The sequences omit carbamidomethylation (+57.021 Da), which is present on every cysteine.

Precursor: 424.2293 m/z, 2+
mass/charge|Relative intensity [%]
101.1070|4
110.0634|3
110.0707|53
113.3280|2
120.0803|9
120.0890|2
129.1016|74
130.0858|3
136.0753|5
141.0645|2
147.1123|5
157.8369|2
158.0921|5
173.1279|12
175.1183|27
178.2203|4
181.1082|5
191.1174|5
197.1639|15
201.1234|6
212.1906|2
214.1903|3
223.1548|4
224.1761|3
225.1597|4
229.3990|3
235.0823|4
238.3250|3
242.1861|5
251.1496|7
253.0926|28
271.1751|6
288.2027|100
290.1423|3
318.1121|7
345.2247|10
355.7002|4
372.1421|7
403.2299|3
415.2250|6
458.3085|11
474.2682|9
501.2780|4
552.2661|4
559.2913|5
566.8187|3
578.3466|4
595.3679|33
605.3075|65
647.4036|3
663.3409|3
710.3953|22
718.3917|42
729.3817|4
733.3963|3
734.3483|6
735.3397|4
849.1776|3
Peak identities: 175.1183 -> y1, 288.2027 -> y2, 345.2247 -> y3, 458.3085 -> y4, 595.3679 -> y5, 710.3953 -> y6, 355.7002 -> y6^2+, 253.0926 -> b2, 158.0921 -> y1-NH3, 271.1751 -> y2-NH3, 578.3466 -> y5-NH3, 235.0823 -> b2-H2O, 372.1421 -> b3-H2O, 415.2250 -> precursor-H2O^2+, 223.1548 -> int. HL-CO, 251.1496 -> int. HL, 110.0707 -> imm(H)
Hits:
* HDHLGLR (0.99)
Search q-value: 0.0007 | Protein: Long-chain fatty acid transport protein 2 (SLC27A2, O14975) | Position in protein: 96-102 | Organism: Homo sapiens | Specificity: one end was not made by the enzyme

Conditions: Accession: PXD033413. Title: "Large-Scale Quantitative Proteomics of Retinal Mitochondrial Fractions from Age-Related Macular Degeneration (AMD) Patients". Derived from Homo sapiens. Sample details: material: retinal pigment epithelium, organelle-enriched fraction; clinical group: no AMD (Minnesota Grading System stage 1). The protease used was trypsin. Data acquired on Orbitrap Fusion Lumos.